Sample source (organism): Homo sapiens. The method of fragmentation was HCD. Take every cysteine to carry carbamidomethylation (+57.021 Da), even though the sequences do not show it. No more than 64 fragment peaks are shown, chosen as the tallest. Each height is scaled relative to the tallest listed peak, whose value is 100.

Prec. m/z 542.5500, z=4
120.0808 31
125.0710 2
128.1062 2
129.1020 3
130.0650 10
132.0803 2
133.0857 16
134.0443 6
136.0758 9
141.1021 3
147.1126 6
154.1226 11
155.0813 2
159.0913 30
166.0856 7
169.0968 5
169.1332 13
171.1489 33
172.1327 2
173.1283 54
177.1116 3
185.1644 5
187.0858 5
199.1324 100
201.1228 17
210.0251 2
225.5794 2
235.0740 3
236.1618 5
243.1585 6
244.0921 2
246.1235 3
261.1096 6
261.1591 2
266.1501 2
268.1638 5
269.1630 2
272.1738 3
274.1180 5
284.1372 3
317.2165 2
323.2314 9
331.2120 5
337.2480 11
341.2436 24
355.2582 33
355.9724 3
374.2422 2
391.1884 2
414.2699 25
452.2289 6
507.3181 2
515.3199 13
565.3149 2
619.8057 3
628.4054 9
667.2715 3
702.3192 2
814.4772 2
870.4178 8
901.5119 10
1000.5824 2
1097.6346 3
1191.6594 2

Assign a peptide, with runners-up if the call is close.
1) SLPAPWLSM[Oxidation]APVSWITPGLK | 90%

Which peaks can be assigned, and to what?
ion	m/z
y1	147.1126
y3	317.2165
y4	414.2699
y5	515.3199
y6	628.4054
y7	814.4772
y8	901.5119
y9	1000.5824
y10	1097.6346
b2	201.1228
y1-H2O	129.1020
a2	173.1283
internal-PAP	266.1501
internal-APV	268.1638
internal-PAPW	452.2289
internal-PAPWL	565.3149
imm(W)	159.0913

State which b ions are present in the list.
b2.

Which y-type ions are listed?
y1, y3, y4, y5, y6, y7, y8, y9 and y10.